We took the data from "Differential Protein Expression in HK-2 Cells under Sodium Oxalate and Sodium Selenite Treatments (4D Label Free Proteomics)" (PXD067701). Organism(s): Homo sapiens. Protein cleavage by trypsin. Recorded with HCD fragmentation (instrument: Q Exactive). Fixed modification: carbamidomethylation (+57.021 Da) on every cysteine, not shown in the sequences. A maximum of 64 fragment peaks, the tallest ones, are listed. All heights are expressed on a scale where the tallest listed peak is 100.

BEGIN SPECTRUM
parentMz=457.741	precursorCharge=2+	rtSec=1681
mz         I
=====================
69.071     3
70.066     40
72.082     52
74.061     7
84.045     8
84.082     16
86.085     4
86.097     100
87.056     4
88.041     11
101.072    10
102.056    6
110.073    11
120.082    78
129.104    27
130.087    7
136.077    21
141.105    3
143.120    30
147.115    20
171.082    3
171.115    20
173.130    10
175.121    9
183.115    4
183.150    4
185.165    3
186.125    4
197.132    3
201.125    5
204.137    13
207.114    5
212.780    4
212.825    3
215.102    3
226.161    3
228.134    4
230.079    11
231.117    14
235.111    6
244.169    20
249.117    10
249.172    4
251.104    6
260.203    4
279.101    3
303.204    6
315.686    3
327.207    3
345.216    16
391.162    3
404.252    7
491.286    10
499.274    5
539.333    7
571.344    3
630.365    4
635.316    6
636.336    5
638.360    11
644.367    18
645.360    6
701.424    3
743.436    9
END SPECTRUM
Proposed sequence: EFFSTVGK
Probability: 95%
Monoisotopic mass: 913.4545 Da
Intensity explained: 36%
Cleavages seen: 6 of 7
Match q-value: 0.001
Taxon: Homo sapiens
Termini: one end was not made by the enzyme
Order not shown by the fragments: E1-F2
Labelled peaks: immonium V (72.082), immonium T (74.061), immonium E-H2O (84.045), immonium K-NH3 (84.082), a1 (102.056), immonium F (120.082), y1-H2O (129.104), y1-NH3 (130.087), y1 (147.115), y2-H2O (186.125), y2 (204.137), y3 (303.204), y4 (404.252), y5 (491.286), y6 (638.360)